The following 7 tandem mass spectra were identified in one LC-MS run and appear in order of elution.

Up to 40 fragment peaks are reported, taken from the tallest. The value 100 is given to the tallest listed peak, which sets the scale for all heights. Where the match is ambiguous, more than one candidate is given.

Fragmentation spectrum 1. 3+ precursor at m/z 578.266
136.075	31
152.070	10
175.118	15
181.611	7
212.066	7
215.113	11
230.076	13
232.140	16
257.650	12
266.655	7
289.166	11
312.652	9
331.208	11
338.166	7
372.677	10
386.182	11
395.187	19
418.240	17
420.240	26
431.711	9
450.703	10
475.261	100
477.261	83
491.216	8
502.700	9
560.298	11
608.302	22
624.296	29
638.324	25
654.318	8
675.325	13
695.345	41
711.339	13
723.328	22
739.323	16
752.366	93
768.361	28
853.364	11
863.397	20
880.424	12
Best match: [TMTpro]-DGM[Oxidation]DNQGGYGSVGR
Estimated confidence: 0.99
Close rivals: none
Mods: a TMTpro tag on the N-terminus and oxidation on M3
Monoisotopic mass: 1731.7807 Da
Share of listed intensity explained: 72%
Protein: Heterogeneous nuclear ribonucleoprotein H3 (HNRNPH3, P31942)
Observed mass: 1731.776 Da
Fragment ions:
| m/z | ion |
|---|---|
| 136.08 | immonium Y |
| 175.12 | y1+ |
| 215.11 | y2-NH3+ |
| 230.08 | int. DN |
| 232.14 | y2+ |
| 331.21 | y3+ |
| 418.24 | y4+ |
| 420.24 | b1+ |
| 431.71 | y9-H2O++ |
| 475.26 | y5+ |
| 477.26 | b2+ |
| 560.30 | b3-CH4SO+ |
| 624.30 | b3+ |
| 638.32 | y6+ |
| 675.33 | b4-CH4SO+ |
| 695.35 | y7+ |
| 739.32 | b4+ |
| 752.37 | y8+ |
| 853.36 | b5+ |
| 863.40 | y9-NH3+ |
| 880.42 | y9+ |

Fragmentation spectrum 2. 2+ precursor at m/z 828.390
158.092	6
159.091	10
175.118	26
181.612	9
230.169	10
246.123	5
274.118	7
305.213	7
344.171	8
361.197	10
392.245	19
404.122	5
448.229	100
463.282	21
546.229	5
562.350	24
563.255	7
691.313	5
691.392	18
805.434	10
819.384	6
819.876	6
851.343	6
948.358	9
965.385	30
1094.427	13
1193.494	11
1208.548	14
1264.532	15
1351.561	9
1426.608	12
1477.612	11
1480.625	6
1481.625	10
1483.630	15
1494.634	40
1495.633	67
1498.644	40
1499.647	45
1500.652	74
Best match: [TMTpro]-SAVENC[Carbamidomethyl]QDSWR
Estimated confidence: 0.99
Close rivals: none
Mods: a TMTpro tag on the N-terminus and carbamidomethylation on C6
Monoisotopic mass: 1654.7694 Da
Share of listed intensity explained: 53%
Protein: 6-phosphogluconate dehydrogenase, decarboxylating (PGD, P52209)
Observed mass: 1654.765 Da
Fragment ions:
| m/z | ion |
|---|---|
| 158.09 | y1-NH3+ |
| 159.09 | immonium W |
| 175.12 | y1+ |
| 246.12 | int. SW-CO |
| 274.12 | int. SW |
| 305.21 | intact tag |
| 344.17 | y2-NH3+ |
| 361.20 | y2+ |
| 392.25 | b1+ |
| 404.12 | int. ENC[Carbamidomethyl] |
| 448.23 | y3+ |
| 463.28 | b2+ |
| 546.23 | y4-NH3+ |
| 562.35 | b3+ |
| 563.26 | y4+ |
| 691.31 | y5+ |
| 691.39 | b4+ |
| 805.43 | b5+ |
| 819.38 | p-H2O++ |
| 819.88 | p-NH3++ |
| 851.34 | y6+ |
| 948.36 | y7-NH3+ |
| 965.39 | y7+ |
| 1094.43 | y8+ |
| 1193.49 | y9+ |
| 1208.55 | b8+ |
| 1264.53 | y10+ |

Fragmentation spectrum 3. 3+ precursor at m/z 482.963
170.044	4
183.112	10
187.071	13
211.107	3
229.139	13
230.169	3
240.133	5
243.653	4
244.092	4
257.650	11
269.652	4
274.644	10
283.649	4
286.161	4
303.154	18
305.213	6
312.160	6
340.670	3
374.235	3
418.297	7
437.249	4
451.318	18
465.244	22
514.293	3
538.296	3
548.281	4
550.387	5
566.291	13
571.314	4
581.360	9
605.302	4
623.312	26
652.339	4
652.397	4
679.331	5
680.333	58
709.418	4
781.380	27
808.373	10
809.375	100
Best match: [TMTpro]-LYAGSTVK[TMTpro]
Estimated confidence: 0.90
Close rivals: none
Mods: a TMTpro tag on the N-terminus and a TMTpro tag on K8
Monoisotopic mass: 1445.8739 Da
Share of listed intensity explained: 11%
Protein: Thioredoxin reductase 1, cytoplasmic (TXNRD1, Q16881)
Observed mass: 1445.867 Da
Fragment ions:
| m/z | ion |
|---|---|
| 305.21 | intact tag |
| 418.30 | b1+ |
| 451.32 | y1+ |
| 550.39 | y2+ |
| 581.36 | b2+ |
| 652.40 | b3+ |
| 709.42 | b4+ |

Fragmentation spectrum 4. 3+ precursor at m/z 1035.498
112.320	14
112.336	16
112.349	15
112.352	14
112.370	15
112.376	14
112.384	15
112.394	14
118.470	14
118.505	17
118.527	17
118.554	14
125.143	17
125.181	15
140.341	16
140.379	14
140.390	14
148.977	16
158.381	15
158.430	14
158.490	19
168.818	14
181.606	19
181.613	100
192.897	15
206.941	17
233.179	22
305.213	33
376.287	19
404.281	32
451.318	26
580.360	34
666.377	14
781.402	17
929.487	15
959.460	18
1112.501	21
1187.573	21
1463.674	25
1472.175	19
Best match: [TMTpro]-VFDDESDEK[TMTpro]EDEEYADEK[TMTpro]
Estimated confidence: 0.90
Close rivals: none
Mods: a TMTpro tag on the N-terminus, a TMTpro tag on K9 and a TMTpro tag on K18
Monoisotopic mass: 3103.4815 Da
Share of listed intensity explained: 31%
Protein: 17S U2 SnRNP complex component HTATSF1 (HTATSF1, O43719)
Observed mass: 3103.472 Da
Fragment ions:
| m/z | ion |
|---|---|
| 305.21 | intact tag |
| 376.29 | a1+ |
| 404.28 | b1+ |
| 451.32 | y1+ |
| 580.36 | y2+ |
| 666.38 | b3+ |
| 781.40 | b4+ |
| 929.49 | y5+ |
| 959.46 | b11++ |
| 1112.50 | b7+ |
| 1187.57 | y7+ |

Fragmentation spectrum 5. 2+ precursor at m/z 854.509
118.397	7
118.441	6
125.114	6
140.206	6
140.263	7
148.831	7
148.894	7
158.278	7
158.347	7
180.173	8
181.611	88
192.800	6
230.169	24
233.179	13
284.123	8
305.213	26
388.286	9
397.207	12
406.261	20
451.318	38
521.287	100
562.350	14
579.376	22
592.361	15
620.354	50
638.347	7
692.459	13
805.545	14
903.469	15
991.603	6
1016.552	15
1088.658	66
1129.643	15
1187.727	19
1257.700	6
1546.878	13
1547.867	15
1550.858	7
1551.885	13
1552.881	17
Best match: [TMTpro]-TDVPGELLQK[TMTpro]
Estimated confidence: 0.99
Close rivals: none
Mods: a TMTpro tag on the N-terminus and a TMTpro tag on K10
Monoisotopic mass: 1707.0064 Da
Share of listed intensity explained: 64%
Protein: DNA repair protein XRCC3 (XRCC3, O43542)
Observed mass: 1707.003 Da
Fragment ions:
| m/z | ion |
|---|---|
| 284.12 | int. PGE |
| 305.21 | intact tag |
| 397.21 | int. PGEL |
| 406.26 | b1+ |
| 451.32 | y1+ |
| 521.29 | b2+ |
| 562.35 | y2-NH3+ |
| 579.38 | y2+ |
| 592.36 | a3+ |
| 620.35 | b3+ |
| 638.35 | int. PGELLQ |
| 692.46 | y3+ |
| 805.55 | y4+ |
| 903.47 | b6+ |
| 991.60 | y6+ |
| 1016.55 | b7+ |
| 1088.66 | y7+ |
| 1129.64 | b8+ |
| 1187.73 | y8+ |
| 1257.70 | b9+ |

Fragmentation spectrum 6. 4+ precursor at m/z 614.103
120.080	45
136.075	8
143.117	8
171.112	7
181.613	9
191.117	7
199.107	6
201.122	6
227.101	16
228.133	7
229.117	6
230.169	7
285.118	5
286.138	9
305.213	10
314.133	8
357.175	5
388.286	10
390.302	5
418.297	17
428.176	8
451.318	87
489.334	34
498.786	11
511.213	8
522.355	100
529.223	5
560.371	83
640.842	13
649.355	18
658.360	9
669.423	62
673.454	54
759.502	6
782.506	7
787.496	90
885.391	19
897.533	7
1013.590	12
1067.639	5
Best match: [TMTpro]-LAALNPESNTAGLDIFAK[TMTpro]
Estimated confidence: 0.99
Close rivals: none
Mods: a TMTpro tag on the N-terminus and a TMTpro tag on K18
Monoisotopic mass: 2452.3823 Da
Share of listed intensity explained: 85%
Protein: Chloride intracellular channel protein 1 (CLIC1, O00299)
Observed mass: 2452.383 Da
Fragment ions:
| m/z | ion |
|---|---|
| 120.08 | immonium F |
| 143.12 | int. GL-CO |
| 171.11 | int. GL |
| 199.11 | int. PE-CO |
| 201.12 | int. LD-CO |
| 227.10 | int. PE |
| 228.13 | int. LN |
| 229.12 | int. LD |
| 286.14 | int. GLD |
| 305.21 | intact tag |
| 314.13 | int. PES |
| 357.18 | int. AGLD |
| 390.30 | a1+ |
| 418.30 | b1+ |
| 428.18 | int. NPES |
| 451.32 | y1+ |
| 489.33 | b2+ |
| 522.36 | y2+ |
| 529.22 | int. PESNT |
| 560.37 | b3+ |
| 669.42 | y3+ |
| 673.45 | b4+ |
| 759.50 | a5+ |
| 782.51 | y4+ |
| 787.50 | b5+ |
| 897.53 | y5+ |
| 1013.59 | b7+ |
| 1067.64 | y7+ |

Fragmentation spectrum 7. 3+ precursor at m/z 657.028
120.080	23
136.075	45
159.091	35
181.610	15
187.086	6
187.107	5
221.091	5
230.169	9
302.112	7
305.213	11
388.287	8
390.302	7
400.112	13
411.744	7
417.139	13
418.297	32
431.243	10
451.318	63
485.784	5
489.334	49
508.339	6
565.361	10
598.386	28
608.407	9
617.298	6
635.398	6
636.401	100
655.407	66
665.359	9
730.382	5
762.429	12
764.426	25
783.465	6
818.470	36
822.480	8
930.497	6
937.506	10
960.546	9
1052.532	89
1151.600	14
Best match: [TMTpro]-IAFWDDVYGFK[TMTpro]
Estimated confidence: 0.99
Close rivals: none
Mods: a TMTpro tag on the N-terminus and a TMTpro tag on K11
Monoisotopic mass: 1968.0642 Da
Share of listed intensity explained: 79%
Protein: Protein arginine N-methyltransferase 3 (PRMT3, O60678)
Observed mass: 1968.062 Da
Fragment ions:
| m/z | ion |
|---|---|
| 120.08 | immonium F |
| 136.08 | immonium Y |
| 159.09 | immonium W |
| 221.09 | int. YG |
| 302.11 | int. WD |
| 305.21 | intact tag |
| 390.30 | a1+ |
| 417.14 | int. WDD |
| 418.30 | b1+ |
| 451.32 | y1+ |
| 489.33 | b2+ |
| 598.39 | y2+ |
| 608.41 | a3+ |
| 636.40 | b3+ |
| 655.41 | y3+ |
| 818.47 | y4+ |
| 822.48 | b4+ |
| 937.51 | b5+ |
| 1052.53 | b6+ |
| 1151.60 | b7+ |

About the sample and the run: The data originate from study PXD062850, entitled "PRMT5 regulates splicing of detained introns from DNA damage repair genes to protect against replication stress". The sample originates from Homo sapiens. The study asks why Merkel cell carcinoma cells are sensitive to PRMT5 inhibition. Cells were treated with a PRMT5 inhibitor for 4, 8 or 12 days and profiled by multiplexed TMT proteomics, alongside CRISPR screening and transcriptome analysis of detained intron splicing. Conditions of this sample: material: Merkel cell carcinoma cells. Proteolytic enzyme: trypsin. Spectra were recorded on Orbitrap Eclipse using HCD fragmentation.